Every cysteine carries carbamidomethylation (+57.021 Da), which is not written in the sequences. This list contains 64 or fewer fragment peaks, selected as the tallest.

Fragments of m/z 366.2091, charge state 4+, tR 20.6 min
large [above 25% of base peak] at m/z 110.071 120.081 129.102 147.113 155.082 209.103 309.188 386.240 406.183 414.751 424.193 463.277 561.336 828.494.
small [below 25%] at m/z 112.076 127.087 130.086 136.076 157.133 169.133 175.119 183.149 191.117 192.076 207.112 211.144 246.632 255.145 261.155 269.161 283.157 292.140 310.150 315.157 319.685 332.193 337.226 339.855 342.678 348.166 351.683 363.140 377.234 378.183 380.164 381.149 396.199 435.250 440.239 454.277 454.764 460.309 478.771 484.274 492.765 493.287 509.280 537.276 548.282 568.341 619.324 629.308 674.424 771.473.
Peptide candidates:
  AHTNLPGPLTKANK | 99%
Calculated mass: 1460.8100 Da
Precursor error: -1.8 ppm
Intensity explained: 69%
Measured neutral mass: 1460.807 Da
Annotation: b4 at 424.193; y9^2 at 463.277; y1-H2O at 129.102; y7^2 at 386.240; b4-H2O at 406.183; b2 at 209.103; y8^2 at 414.751; y8 at 828.494; int(PG) at 155.082; y5 at 561.336; y9^3 at 309.188; y1 at 147.113; Imm-H at 110.071; y7 at 771.473; y6 at 674.424; int(PG-CO) at 127.087; b5 at 537.276; b3 at 310.150; y3 at 332.193; b3-H2O at 292.140; y1-NH3 at 130.086; int(LP-CO) at 183.149; a4 at 396.199; y9-NH3^2 at 454.764; y7-H2O^2 at 377.234; a5 at 509.280; b10-H2O^2 at 492.765; y2 at 261.155; int(LP) at 211.144

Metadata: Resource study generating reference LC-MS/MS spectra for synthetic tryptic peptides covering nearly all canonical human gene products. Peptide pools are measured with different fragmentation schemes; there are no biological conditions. The sample: run type: standard. Dissociation method: HCD. Sample: chemically synthesised peptides.